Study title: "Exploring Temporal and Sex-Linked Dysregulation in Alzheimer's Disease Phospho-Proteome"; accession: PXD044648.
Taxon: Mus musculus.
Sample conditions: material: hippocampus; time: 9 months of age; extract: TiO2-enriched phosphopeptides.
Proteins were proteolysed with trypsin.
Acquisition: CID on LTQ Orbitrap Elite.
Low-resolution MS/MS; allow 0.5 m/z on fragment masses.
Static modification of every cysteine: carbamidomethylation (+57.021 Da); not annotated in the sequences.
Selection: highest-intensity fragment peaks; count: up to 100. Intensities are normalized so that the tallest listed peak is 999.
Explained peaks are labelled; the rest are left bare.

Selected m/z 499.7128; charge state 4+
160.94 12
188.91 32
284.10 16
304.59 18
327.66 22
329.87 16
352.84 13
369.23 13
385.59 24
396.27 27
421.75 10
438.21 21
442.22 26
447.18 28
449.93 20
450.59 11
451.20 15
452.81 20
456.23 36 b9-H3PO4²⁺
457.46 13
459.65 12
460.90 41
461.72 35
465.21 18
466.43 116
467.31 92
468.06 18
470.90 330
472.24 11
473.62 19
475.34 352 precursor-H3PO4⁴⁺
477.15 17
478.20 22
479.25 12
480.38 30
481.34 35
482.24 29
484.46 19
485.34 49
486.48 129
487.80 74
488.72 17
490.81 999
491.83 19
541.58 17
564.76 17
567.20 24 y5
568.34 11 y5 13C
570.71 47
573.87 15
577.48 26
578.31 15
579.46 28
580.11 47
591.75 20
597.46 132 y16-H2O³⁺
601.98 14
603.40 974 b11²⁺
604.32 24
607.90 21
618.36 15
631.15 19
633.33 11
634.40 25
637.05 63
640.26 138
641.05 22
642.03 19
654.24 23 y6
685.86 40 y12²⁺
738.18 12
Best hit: STANHDSES(ph)PVHSPSAHR (prob. 0.80) or STANHDS(ph)ESPVHSPSAHR (prob. 0.10) or S(ph)TANHDSESPVHSPSAHR (prob. 0.05)
Positional isomers that this scan does not fully resolve.
Protein's organism: Mus musculus
Precursor neutral mass: 1994.822 Da